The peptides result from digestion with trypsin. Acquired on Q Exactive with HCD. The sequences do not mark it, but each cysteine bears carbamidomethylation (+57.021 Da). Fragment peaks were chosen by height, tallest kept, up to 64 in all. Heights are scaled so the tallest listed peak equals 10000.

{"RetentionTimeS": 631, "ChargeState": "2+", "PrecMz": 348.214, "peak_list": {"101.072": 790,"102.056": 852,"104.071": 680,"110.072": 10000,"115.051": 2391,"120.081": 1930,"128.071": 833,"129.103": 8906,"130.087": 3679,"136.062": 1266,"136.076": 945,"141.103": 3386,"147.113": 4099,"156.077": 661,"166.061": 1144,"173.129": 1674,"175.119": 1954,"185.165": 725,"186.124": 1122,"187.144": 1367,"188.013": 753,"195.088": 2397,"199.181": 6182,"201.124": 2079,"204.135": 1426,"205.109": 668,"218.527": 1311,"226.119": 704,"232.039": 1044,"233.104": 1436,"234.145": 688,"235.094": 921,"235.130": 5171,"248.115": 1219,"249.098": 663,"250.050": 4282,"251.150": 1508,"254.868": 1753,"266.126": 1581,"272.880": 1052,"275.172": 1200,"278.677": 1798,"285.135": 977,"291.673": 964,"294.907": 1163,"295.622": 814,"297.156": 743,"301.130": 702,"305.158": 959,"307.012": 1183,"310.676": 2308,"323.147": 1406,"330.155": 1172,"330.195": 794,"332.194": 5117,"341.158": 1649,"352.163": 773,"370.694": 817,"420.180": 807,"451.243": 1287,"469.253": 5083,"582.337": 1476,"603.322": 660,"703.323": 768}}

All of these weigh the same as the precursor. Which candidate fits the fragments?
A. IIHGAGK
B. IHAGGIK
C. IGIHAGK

Candidate A, IIHGAGK.

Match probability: 99%
Fragment ions: 110.07 immonium H, 129.10 y1-18, 199.18 a2, 235.13 y5^2, 332.19 y4, 469.25 y5, 147.11 y1, 130.09 y1-17, 266.13 internal HGA, 582.34 y6, 204.14 y2, 323.15 internal HGAG, 275.17 y3, 186.12 y2-18, 291.67 y6^2